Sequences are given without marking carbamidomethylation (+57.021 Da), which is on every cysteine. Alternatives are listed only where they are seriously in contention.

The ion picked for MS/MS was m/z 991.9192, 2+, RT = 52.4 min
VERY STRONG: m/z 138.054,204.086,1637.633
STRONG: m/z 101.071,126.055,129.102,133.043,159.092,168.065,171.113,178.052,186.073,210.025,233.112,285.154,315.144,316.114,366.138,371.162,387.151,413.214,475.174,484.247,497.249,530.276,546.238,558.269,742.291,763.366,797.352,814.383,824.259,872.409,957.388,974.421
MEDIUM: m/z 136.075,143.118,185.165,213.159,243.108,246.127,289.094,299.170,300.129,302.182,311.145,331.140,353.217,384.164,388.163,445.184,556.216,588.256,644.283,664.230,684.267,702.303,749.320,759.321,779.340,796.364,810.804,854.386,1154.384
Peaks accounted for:
mz,ion
233.112,y2
171.113,b2
285.154,b3
413.214,b4
484.247,b5
814.383,b8
974.421,b9
1637.633,b16
796.364,b8-18
797.352,b8-17
957.388,b9-17
143.118,a2
299.170,internal QGI
300.129,internal GNQ
331.140,internal SGW
101.071,imm(Q)
133.043,imm(C(cam))
159.092,imm(W)
Best match: IGNQASGWCSSSGCQGIVD - very likely
Modifications: only the fixed ones
Theoretical neutral mass: 1981.8258 Da
Mass error: -1.0 ppm
Share of listed intensity explained: 33%
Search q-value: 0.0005
Species: Mus musculus
Order not shown by the fragments: I1-G2, S6-W8, S10-G16, V18-D19

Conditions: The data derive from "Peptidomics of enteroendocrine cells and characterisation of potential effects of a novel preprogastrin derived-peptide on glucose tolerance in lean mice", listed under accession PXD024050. Organism: Mus musculus. No protease digestion was performed before the peptides were measured. Spectra were acquired on Q Exactive.